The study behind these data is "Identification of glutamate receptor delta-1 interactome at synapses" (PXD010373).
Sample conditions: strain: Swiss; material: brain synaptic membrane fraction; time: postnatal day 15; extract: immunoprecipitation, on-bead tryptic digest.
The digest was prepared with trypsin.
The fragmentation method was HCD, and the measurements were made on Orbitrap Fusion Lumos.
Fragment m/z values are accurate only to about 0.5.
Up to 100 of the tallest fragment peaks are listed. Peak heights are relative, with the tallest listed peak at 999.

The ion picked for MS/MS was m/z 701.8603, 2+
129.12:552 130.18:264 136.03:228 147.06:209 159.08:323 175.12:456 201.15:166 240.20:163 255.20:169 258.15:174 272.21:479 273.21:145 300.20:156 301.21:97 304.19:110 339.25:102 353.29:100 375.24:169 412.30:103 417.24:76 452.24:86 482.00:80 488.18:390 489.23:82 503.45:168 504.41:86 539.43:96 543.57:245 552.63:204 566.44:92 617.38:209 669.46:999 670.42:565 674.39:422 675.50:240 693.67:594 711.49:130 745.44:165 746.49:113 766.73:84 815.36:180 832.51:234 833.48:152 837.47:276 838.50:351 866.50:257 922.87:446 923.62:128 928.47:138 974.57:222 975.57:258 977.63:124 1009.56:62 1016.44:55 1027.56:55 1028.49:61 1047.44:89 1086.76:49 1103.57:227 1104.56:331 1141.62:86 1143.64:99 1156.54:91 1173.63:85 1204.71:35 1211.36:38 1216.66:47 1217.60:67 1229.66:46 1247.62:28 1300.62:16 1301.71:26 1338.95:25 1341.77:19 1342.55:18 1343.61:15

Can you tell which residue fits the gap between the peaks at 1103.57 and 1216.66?
The interval measures 113.09 and matches leucine or isoleucine (L/I), residue mass 113.08.

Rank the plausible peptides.
WIEHYGEVTLR
How sure: 98%

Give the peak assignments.
y1 175.12
y5 617.38
y6 674.39
y7 837.47
y8 974.57
y9 1103.57
y10 1216.66
b2 300.20
a2 272.21
y4 or y8 2+ 488.18
parent-NH3 2+ 693.67
Imm-Y 136.03
y6 isotope 675.50

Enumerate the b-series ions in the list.
b2.

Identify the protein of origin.
Oxysterol-binding protein-related protein 6 (Osbpl6, Q8BXR9), residues 767 to 777.